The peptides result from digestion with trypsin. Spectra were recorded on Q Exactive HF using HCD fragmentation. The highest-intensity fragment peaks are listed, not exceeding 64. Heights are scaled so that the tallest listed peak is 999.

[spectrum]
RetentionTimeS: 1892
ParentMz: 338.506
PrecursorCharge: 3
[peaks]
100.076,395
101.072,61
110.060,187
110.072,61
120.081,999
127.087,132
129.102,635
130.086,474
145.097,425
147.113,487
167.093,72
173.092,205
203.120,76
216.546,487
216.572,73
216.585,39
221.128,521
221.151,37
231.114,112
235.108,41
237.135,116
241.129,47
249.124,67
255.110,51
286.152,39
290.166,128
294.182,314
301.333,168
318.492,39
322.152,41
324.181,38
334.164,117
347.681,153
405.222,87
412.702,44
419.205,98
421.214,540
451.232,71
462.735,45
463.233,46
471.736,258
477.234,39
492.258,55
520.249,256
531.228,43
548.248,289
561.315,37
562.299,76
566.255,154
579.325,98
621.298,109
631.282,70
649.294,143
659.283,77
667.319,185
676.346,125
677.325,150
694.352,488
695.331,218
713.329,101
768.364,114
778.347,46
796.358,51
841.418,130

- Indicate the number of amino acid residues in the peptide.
  It has 8 residues.

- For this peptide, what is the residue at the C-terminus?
  K (lysine).

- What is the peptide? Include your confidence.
  - ATFDREFK	99%

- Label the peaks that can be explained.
  imm(F)	120.08
y1-H2O	129.10
y1-NH3	130.09
a2	145.10
y1	147.11
b2	173.09
internal TF-CO	221.13
internal TF-H2O	231.11
internal TF	249.12
internal RE	286.15
y4++	290.17
y2	294.18
y5++	347.68
y6-NH3++	412.70
internal FDR	419.21
y6++	421.21
y7-H2O++	462.74
y7-H2O++ M+1	463.23
y7++	471.74
internal TFDR	520.25
internal FDRE	548.25
y4-H2O	561.32
y4-NH3	562.30
y4	579.33
y5-H2O	676.35
y5-NH3	677.33
y5	694.35
y6	841.42

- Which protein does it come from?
  Reticulon-3 (Rtn3, Q9ES97), residues 242 to 249.

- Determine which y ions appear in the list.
  y1, y2, y4, y5, y6 and y7.